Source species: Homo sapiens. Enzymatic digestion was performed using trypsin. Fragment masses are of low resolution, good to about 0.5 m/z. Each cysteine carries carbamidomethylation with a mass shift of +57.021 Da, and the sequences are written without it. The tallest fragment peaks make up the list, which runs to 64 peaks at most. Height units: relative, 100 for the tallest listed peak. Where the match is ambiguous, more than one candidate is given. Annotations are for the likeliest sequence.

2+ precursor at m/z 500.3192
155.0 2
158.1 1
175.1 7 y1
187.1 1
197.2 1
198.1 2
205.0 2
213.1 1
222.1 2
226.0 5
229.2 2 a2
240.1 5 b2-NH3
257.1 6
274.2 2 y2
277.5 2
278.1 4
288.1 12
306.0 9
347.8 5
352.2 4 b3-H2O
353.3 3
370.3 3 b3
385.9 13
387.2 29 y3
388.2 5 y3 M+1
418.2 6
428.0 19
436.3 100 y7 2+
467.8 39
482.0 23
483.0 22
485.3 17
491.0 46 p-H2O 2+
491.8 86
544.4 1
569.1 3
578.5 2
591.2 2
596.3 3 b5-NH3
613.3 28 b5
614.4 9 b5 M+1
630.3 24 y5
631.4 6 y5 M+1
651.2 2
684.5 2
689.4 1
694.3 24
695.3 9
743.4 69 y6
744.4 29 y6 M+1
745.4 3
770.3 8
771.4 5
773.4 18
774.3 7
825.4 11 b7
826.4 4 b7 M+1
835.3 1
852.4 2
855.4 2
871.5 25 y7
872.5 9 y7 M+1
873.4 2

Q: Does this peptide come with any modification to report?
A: Negative.

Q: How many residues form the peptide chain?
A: 8 residues long.

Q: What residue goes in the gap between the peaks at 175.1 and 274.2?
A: Between the peaks lies a gap of 99.1, matching valine (V), for which the residue mass is 99.1.

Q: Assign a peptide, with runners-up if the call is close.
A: KKLQDLVR (prob. 0.90); or KKIQDIVR (prob. 0.10)

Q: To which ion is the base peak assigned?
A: You are looking at y7 2+ at m/z 436.3, which corresponds to the last 7 residues (KLQDLVR), charge 2+.

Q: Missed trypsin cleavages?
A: The count is 2, after K1 and K2.

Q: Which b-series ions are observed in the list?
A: b3, b5 and b7.